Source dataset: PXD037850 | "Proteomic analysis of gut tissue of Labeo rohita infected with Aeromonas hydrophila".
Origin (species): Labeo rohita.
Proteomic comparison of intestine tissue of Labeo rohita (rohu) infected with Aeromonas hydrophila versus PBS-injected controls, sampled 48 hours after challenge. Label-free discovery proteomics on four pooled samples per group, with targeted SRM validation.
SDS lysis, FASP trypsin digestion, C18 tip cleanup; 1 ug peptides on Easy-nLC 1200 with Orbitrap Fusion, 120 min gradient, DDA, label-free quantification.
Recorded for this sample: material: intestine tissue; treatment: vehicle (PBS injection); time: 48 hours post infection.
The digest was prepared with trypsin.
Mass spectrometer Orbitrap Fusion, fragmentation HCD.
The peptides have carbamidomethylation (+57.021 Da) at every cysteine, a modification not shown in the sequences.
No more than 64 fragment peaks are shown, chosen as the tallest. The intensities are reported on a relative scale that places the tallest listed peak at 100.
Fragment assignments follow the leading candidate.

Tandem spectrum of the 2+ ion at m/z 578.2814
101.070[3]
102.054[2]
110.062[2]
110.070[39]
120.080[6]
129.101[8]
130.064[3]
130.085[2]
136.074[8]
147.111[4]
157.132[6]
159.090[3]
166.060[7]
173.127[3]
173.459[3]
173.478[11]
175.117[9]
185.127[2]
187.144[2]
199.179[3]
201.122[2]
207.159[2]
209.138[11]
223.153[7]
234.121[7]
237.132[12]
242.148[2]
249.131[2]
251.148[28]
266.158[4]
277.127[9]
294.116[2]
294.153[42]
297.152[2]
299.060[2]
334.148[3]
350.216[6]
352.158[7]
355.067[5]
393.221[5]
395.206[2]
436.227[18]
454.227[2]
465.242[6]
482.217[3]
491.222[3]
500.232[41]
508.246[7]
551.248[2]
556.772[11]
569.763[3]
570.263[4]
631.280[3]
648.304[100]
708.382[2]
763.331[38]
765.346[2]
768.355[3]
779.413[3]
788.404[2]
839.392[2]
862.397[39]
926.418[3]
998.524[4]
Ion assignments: {"175.12": "y(1)", "436.23": "y(3)", "551.25": "y(4)", "648.30": "y(5)", "763.33": "y(6)", "862.40": "y(7)", "500.23": "y(8)^2+", "294.15": "b(2)", "393.22": "b(3)", "508.25": "b(4)", "491.22": "b(8)^2+", "631.28": "y(5)-NH3", "482.22": "b(8)-H2O^2+", "129.10": "a(1)", "266.16": "a(2)", "569.76": "precursor-NH3^2+", "209.14": "internal HV-CO", "237.13": "internal HV", "352.16": "internal HVD", "110.07": "imm H", "120.08": "imm F", "570.26": "precursor-NH3^2+ iso1"}
Best candidate: [Carbamyl]-LHVDPDNFR (0.85)
Mods: carbamylation on the N-terminus
Molecular formula: C50H74N16O16
Calculated monoisotopic mass: 1154.5469 Da
Precursor mass error: +1.2 ppm
Share of listed intensity explained: 69%
Bond coverage: 7 of 8
Observed mass: 1154.548 Da
Residues whose order the peaks leave open: N7-F8